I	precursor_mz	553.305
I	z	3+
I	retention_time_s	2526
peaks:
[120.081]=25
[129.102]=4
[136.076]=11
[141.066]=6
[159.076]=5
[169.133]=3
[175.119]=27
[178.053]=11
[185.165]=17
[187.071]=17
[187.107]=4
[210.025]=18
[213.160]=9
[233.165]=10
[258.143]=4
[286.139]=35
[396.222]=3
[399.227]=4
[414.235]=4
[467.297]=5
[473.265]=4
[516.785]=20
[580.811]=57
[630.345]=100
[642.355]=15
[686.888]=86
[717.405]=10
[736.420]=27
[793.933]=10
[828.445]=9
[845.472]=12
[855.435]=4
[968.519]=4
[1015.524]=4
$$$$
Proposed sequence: ADVLVQSFRPGALER
Probability correct: 0.99
Lower-ranked matches: n/a
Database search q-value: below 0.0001; Organism: Amycolatopsis mediterranei; Precursor neutral mass: 1656.893 Da; Order not fixed by the main ion series: F8-R9, P10-E14
Peak identities: {"F immonium": 120.081, "a2": 159.076, "y1": 175.119, "int. VL-CO": 185.165, "b2": 187.071, "int. VL": 213.160, "a3": 258.143, "b3": 286.139, "b4": 399.227, "y8++": 473.265, "y9++": 516.785, "y10++": 580.811, "y11++": 630.345, "y6": 642.355, "y12++": 686.888, "y13++": 736.420, "y14++": 793.933, "y9-NH3": 1015.524}

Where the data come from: The sample was prepared from Amycolatopsis mediterranei S699. The sample: material: cells. The digest was prepared with trypsin. Instrument: Q Exactive.